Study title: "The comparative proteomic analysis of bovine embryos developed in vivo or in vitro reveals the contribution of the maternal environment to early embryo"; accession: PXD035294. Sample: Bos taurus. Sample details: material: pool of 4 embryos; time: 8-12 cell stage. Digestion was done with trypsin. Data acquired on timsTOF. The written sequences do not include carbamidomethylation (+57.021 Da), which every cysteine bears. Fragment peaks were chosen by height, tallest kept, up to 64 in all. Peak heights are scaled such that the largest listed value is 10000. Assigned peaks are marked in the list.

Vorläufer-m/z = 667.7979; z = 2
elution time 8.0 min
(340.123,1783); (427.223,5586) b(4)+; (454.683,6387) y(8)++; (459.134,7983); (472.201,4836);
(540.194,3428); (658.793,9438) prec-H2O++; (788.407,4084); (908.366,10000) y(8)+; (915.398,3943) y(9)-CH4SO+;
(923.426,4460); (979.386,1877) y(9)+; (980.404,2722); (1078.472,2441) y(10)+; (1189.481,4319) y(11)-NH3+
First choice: QQVAPM[Oxidation]DDETGK
Match confidence: probable, 90%
Modifications: oxidation on M6
Elemental formula: C53H87N15O23S
Theoretical neutral mass: 1333.5820 Da
Bonds covered: 3 of 11
Species: Bos taurus
Measured neutral mass: 1333.581 Da